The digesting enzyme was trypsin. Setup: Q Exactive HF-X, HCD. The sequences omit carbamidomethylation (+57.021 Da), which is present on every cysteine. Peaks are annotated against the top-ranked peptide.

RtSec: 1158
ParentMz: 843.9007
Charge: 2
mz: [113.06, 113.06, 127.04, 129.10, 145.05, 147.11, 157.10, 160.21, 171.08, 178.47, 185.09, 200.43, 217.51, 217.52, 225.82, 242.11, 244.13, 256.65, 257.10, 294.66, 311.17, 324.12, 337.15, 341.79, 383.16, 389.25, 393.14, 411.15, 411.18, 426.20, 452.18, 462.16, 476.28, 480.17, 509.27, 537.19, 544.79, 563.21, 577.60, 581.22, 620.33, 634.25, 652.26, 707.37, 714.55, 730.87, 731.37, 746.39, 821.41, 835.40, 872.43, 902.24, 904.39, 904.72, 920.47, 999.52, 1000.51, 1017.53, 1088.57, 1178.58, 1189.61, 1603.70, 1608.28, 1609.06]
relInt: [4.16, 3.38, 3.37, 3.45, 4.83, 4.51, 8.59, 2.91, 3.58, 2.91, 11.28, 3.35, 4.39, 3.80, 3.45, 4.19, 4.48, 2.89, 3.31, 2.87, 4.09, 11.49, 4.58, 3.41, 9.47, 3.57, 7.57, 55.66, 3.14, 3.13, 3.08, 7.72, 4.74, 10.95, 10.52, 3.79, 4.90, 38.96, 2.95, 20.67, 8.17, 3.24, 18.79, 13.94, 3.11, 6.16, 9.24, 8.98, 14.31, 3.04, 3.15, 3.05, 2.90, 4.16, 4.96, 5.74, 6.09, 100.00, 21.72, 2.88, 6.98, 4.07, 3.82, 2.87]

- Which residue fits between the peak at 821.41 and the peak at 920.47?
  Gap 99.06: valine (V), residue mass 99.07.

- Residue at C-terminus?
  Lysine, i.e. K.

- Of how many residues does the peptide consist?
  Residues: 16.

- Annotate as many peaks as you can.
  [(147.11, "y1"), (389.25, "y2"), (476.28, "y3"), (620.33, "y5"), (707.37, "y6"), (821.41, "y7"), (920.47, "y8"), (1017.53, "y9"), (509.27, "y9(2+)"), (1088.57, "y10"), (544.79, "y10(2+)"), (1189.61, "y11"), (730.87, "y14(2+)"), (324.12, "b3"), (411.15, "b4"), (129.10, "y1-18"), (999.52, "y9-18"), (1000.51, "y9-17"), (393.14, "b4-18"), (480.17, "b5-18"), (581.22, "b6-18"), (652.26, "b7-18"), (383.16, "a4"), (157.10, "internal PS-28"), (185.09, "internal PS"), (311.17, "internal PVN"), (731.37, "y14(2+) 13C")]

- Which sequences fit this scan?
  (-17.03)-QDPSSTAPVNSGSSK(+114.04)K
How sure: near certain, 99%

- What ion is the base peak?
  The ion at m/z 1017.53 is y9, corresponding to the last 9 residues (PVNSGSSKK), charge 1+.

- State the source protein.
  Nucleolar protein 12 (A0A0F7SWC4), residues 98 to 113.